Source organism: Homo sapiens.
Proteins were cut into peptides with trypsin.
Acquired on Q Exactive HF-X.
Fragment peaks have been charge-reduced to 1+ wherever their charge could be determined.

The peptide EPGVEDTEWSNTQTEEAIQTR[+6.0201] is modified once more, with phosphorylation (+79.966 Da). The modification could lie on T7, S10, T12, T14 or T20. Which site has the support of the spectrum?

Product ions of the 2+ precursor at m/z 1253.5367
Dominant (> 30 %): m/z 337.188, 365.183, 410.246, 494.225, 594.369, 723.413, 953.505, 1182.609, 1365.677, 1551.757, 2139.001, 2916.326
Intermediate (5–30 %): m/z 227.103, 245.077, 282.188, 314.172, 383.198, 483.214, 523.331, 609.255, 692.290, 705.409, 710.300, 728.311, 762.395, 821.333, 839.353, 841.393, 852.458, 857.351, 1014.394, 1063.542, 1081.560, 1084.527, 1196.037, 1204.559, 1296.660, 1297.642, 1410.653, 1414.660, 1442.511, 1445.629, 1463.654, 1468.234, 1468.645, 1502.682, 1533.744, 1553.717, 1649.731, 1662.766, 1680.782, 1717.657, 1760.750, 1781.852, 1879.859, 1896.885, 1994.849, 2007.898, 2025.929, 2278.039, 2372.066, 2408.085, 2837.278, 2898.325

With the modification on S10 there is a fit to y10 at 1182.609 and y11 at 1296.660; with it on T12 there is not. The assignment to S10 agrees with b8 at 857.351, y12 at 1463.654 and y13 at 1649.731, while the assignment to T7 does not. The assignment to S10 agrees with y8 at 953.505, y9 at 1081.560 and y10 at 1182.609, while the assignment to T14 does not. The modification resides on S10; written in full, EPGVEDTEWS[+79.9663]NTQTEEAIQTR[+6.0201].

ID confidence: very strong
Explained peaks: 227.103 -> b2 | 245.077 -> internal ED | 282.188 -> y2 | 314.172 -> internal EAI | 365.183 -> b4-H2O | 383.198 -> b4 | 410.246 -> y3 | 494.225 -> b5-H2O | 523.331 -> y4 | 594.369 -> y5 | 609.255 -> b6-H2O | 710.300 -> b7-H2O | 723.413 -> y6 | 728.311 -> b7 | 839.353 -> b8-H2O | 852.458 -> y7 | 857.351 -> b8 | 953.505 -> y8 | 1063.542 -> y9-H2O | 1081.560 -> y9 | 1182.609 -> y10 | 1204.559 -> parent-H3PO4++ | 1296.660 -> y11 | 1365.677 -> y12-H3PO4 | 1445.629 -> y12-H2O | 1463.654 -> y12 | 1551.757 -> y13-H3PO4 | 1649.731 -> y13 | 1680.782 -> y14-H3PO4 | 1760.750 -> y14-H2O | 1781.852 -> y15-H3PO4 | 1896.885 -> y16-H3PO4 | 1994.849 -> y16 | 2025.929 -> y17-H3PO4